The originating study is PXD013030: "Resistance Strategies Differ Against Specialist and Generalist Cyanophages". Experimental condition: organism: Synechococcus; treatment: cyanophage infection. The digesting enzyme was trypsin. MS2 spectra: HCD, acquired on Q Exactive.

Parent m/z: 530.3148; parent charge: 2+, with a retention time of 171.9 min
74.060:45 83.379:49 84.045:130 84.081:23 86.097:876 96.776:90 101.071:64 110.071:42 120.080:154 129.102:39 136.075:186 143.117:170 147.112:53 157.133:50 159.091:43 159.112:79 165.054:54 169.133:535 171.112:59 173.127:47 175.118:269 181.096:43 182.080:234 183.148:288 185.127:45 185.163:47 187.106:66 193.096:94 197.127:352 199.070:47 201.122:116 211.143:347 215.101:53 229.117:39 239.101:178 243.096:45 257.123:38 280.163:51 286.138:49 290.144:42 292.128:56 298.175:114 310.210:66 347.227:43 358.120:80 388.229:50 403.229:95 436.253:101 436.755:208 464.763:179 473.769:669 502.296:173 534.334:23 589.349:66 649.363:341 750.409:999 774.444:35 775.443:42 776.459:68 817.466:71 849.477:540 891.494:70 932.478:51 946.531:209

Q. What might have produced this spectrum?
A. LPVTFVLDR [strong, 90%]

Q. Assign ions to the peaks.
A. 175.118 y1; 290.144 y2; 403.229 y3; 502.296 y4; 649.363 y5; 750.409 y6; 849.477 y7; 946.531 y8; 473.769 y8^2+; 211.143 b2; 310.210 b3; 464.763 y8-H2O^2+; 183.148 a2; 169.133 int. PV-CO; 173.127 int. VT-CO; 197.127 int. PV; 201.122 int. VT; 229.117 int. LD; 280.163 int. PVT-H2O; 298.175 int. PVT; 74.060 imm T; 86.097 imm L/I; 120.080 imm F

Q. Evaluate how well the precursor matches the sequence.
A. The theoretical value, m/z 530.3135, yields a relative error of +2.5 ppm.

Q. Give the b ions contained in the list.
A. b2 and b3.

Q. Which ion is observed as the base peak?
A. The identity of the m/z 750.409 peak is y6: the last 6 residues (TFVLDR), charge 1+.

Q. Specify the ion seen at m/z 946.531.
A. The signal at m/z 946.531 corresponds to y8, namely the last 8 residues (PVTFVLDR), charge 1+.